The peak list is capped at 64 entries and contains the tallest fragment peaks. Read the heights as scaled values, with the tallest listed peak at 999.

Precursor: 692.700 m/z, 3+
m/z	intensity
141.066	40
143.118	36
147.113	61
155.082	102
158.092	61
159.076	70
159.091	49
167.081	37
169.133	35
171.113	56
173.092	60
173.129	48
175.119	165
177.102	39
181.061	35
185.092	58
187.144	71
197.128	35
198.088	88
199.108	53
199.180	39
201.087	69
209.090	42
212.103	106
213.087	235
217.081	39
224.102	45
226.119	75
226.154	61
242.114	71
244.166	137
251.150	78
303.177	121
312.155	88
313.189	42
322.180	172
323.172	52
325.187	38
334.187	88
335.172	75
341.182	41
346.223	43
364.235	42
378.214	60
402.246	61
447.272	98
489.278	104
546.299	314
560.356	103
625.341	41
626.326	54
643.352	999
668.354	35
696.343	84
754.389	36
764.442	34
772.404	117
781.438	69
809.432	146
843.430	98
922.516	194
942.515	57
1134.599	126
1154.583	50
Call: ASGFPVHLLPDVAEPGSVAGR
Confidence in the match: 99%
Theoretical neutral mass: 2075.0800 Da; Share of listed intensity explained: 76%; Cleavages seen: 12 of 20; Protein match: Sedoheptulokinase (SHPK, F6YCD0); Location: 219-239; Observed mass: 2075.078 Da
Fragment matches:
y7	643.352
y6	546.299
internal-PD	213.087
b9	922.516
y7^2+	322.180
y1	175.119
b8	809.432
b11	1134.599
y3	303.177
y5	489.278
internal-PVHLL	560.356
internal-PG	155.082
y9	843.430
internal-PVHL	447.272
internal-PDV	312.155
b3-H2O	198.088
internal-PVH	334.187
b7	696.343
internal-HL	251.150
internal-PGS	242.114
b2	159.076
a8	781.438
internal-AE	201.087
y1-NH3	158.092
y4	402.246
internal-AE-CO	173.092
internal-PD-CO	185.092
internal-VA	171.113
y7-NH3	626.326
y12	1154.583
internal-PGS-H2O	224.102
internal-HLL	364.235
y7-H2O	625.341
internal-PGSV	341.182
b2-H2O	141.066
internal-VA-CO	143.118
y8-H2O	754.389
internal-PV	197.128
a7	668.354
internal-PV-CO	169.133

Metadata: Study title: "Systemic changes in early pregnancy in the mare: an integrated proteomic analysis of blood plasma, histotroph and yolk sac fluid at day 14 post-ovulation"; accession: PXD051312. The sample analysed here came from Equus caballus. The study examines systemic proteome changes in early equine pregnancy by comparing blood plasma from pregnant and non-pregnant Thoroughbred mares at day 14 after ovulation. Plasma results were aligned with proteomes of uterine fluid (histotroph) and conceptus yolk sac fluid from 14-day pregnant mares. The proteins underwent trypsin digestion. The peptide ions were fragmented by HCD.